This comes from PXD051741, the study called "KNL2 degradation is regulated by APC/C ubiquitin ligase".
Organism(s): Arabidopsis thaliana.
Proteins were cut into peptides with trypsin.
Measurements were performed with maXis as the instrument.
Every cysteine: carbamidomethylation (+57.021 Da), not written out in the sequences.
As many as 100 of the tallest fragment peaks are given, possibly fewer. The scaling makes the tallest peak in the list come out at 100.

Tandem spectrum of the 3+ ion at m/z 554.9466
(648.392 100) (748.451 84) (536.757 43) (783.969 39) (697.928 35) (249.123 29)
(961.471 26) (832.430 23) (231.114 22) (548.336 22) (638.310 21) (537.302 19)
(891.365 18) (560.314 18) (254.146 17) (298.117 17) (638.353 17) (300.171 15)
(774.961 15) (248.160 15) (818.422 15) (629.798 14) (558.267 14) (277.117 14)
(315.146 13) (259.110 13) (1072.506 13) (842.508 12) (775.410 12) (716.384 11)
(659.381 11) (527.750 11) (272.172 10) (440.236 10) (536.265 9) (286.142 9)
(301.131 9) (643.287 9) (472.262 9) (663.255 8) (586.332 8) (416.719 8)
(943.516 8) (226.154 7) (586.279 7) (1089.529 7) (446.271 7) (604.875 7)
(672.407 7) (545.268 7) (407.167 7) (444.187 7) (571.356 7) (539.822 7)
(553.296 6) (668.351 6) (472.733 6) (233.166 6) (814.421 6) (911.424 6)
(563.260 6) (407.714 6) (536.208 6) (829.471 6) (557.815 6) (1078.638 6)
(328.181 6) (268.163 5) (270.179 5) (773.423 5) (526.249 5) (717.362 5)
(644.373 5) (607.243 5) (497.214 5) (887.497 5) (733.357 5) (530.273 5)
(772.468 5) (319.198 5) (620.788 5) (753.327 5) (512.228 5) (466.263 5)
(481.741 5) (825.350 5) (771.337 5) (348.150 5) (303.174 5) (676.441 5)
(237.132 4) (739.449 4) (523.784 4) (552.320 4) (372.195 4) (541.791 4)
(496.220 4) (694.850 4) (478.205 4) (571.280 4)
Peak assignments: 446.271: y(4), 560.314: y(5), 659.381: y(6), 772.468: y(7), 887.497: y(8), 301.131: b(2), 663.255: b(6), 891.365: b(8)
First choice: HYSSMGLDLVNGTIR (90%)
Modifications: none
Monoisotopic mass: 1661.8195 Da
Matched intensity: 7%
Neutral mass: 1661.818 Da